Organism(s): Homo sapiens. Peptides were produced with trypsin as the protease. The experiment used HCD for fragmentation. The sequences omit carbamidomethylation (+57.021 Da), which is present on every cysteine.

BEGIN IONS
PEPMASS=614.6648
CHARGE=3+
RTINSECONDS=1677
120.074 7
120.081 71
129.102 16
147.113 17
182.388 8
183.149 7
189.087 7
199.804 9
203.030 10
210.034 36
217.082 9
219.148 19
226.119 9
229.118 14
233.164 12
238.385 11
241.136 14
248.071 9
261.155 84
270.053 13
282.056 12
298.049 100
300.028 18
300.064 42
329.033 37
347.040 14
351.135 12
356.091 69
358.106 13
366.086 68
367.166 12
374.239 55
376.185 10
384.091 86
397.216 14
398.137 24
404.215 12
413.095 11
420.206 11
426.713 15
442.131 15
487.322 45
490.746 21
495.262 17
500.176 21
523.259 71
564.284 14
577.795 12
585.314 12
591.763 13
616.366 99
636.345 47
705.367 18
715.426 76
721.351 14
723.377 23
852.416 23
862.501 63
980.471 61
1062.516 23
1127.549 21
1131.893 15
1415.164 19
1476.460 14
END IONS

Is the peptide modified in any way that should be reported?
Yes, list deamidation on Q8.

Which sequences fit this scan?
#1 TQHGVLSQ[Deamidated]QFVELINK (98%)

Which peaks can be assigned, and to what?
616.366 → y(5)
261.155 → y(2)
715.426 → y(6)
523.259 → b(5)
120.081 → immonium F
862.501 → y(7)
980.471 → b(9)
374.239 → y(3)
636.345 → b(6)
487.322 → y(4)
723.377 → b(7)
852.416 → b(8)
490.746 → b(9)++
1127.549 → b(10)
705.367 → b(7)-H2O
147.113 → y(1)
129.102 → y(1)-H2O
426.713 → b(8)++
564.284 → b(10)++
229.118 → internal VE
367.166 → b(3)
376.185 → internal FVE
217.082 → internal SQ[Deamidated]
189.087 → internal SQ[Deamidated]-CO

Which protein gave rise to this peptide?
Syntaxin-4 (STX4, Q12846), residues 125 to 140.

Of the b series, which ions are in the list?
b3, b5, b6, b7, b8, b9 and b10.